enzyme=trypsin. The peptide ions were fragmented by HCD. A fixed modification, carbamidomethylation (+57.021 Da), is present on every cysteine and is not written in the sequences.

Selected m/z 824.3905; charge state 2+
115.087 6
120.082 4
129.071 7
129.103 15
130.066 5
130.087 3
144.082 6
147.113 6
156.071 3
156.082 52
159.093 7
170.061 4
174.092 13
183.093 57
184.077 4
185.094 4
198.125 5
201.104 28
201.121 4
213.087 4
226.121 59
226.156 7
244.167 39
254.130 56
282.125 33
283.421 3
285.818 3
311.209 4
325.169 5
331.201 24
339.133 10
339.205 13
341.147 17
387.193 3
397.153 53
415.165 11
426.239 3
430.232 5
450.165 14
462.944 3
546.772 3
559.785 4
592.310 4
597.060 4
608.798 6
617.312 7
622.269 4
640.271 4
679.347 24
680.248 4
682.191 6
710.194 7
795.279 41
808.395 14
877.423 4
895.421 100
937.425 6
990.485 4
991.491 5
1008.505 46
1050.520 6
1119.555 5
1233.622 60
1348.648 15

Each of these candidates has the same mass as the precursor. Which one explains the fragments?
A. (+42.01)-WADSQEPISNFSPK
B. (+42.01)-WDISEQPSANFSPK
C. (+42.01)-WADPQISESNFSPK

C

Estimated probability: 99%
Explained peaks: {"147.113": "y1", "244.167": "y2", "331.201": "y3", "592.310": "y5", "679.347": "y6", "808.395": "y7", "895.421": "y8", "1008.505": "y9", "1233.622": "y11", "617.312": "y11 2+", "1348.648": "y12", "415.165": "b3", "640.271": "b5", "129.103": "y1-H2O", "130.087": "y1-NH3", "226.156": "y2-H2O", "877.423": "y8-H2O", "990.485": "y9-H2O", "991.491": "y9-NH3", "1119.555": "y10-NH3", "559.785": "y10-H2O 2+", "608.798": "y11-NH3 2+", "282.125": "b2-H2O", "397.153": "b3-H2O", "622.269": "b5-H2O", "201.104": "a1", "185.094": "internal SP", "198.125": "internal PQ-CO", "213.087": "internal DP", "226.121": "internal PQ", "339.205": "internal PQI", "341.147": "internal DPQ", "426.239": "internal PQIS", "120.082": "imm(F)", "159.093": "imm(W)"}